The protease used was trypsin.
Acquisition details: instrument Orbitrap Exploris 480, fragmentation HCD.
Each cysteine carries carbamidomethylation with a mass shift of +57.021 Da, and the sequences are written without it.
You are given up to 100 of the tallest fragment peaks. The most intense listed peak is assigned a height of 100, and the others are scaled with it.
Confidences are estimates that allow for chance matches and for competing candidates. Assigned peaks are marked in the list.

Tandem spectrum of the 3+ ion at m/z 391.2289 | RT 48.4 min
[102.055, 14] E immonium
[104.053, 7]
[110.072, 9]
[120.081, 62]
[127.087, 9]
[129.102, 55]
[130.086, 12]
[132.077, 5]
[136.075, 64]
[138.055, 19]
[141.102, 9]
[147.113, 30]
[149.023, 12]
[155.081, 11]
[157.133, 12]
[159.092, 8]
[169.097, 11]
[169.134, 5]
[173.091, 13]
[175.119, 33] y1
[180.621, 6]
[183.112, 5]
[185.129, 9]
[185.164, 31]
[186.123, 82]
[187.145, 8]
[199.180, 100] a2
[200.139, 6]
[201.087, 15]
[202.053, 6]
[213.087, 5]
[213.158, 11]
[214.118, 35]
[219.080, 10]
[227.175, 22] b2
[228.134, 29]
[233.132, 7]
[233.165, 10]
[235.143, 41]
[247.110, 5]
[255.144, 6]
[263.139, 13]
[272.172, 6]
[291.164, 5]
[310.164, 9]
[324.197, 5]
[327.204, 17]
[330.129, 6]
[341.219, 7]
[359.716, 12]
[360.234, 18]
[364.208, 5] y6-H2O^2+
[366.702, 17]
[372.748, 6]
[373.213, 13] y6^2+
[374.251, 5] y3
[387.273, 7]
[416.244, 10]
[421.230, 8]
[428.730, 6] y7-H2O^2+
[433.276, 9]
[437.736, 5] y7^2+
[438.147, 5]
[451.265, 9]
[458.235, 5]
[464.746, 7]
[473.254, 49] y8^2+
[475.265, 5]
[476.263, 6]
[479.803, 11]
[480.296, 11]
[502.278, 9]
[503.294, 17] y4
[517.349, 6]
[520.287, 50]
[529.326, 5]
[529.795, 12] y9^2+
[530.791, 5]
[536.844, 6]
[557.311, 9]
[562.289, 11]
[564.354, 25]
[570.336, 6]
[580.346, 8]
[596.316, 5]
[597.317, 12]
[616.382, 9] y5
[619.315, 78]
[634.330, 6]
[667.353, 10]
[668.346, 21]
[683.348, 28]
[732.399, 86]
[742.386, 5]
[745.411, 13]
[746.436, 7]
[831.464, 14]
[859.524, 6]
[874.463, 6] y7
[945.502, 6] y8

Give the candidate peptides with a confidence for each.
LIAEEIEKAR, 0.99

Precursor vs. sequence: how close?
The theoretical value, m/z 391.2276, yields a relative error of +3.4 ppm.

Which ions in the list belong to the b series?
b2.

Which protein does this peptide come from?
Murein hydrolase activator EnvC (envC, A0A6N2X3T0, Bacteroides intestinalis), residues 237 to 246 (shared; other genes: 5).

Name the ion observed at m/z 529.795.
It is y9^2+ at m/z 529.795: the last 9 residues (IAEEIEKAR), charge 2+.